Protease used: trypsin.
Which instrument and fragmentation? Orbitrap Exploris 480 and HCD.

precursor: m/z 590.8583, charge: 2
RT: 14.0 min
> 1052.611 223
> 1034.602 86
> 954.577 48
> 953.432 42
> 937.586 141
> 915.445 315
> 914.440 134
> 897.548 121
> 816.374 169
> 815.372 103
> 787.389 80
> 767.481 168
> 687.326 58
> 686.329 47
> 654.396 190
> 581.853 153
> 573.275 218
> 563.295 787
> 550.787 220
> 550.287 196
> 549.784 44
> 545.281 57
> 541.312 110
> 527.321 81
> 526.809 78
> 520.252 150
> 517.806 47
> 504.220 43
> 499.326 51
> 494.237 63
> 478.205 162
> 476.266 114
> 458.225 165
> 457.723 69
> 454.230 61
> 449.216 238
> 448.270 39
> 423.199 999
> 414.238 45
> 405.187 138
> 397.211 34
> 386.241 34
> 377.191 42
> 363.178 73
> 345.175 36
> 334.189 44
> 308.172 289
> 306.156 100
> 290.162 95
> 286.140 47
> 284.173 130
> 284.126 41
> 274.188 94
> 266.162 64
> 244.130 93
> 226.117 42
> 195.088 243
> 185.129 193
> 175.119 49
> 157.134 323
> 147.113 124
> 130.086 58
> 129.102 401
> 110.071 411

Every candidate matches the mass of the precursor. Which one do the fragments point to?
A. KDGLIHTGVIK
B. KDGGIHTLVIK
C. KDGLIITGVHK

C, KDGLIITGVHK. Matched b and y fragment ions: 11 for A, 7 for B and 14 for C.

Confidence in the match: near certain, 99%
Explained peaks:
imm. H 110.071
y1-H2O+ 129.102
y1-NH3+ 130.086
y1+ 147.113
b2-H2O+ 226.117
b2+ 244.130
y2-H2O+ 266.162
b3-NH3+ 284.126
y2+ 284.173
internal DGL 286.140
a4+ 386.241
b4-NH3+ 397.211
b4+ 414.238
a5+ 499.326
b10++ 517.806
y10++ 526.809
b5+ 527.321
y5+ 541.312
prec-H2O++ 581.853
y6+ 654.396
y7+ 767.481
b9+ 897.548
y9+ 937.586
b10+ 1034.602
y10+ 1052.611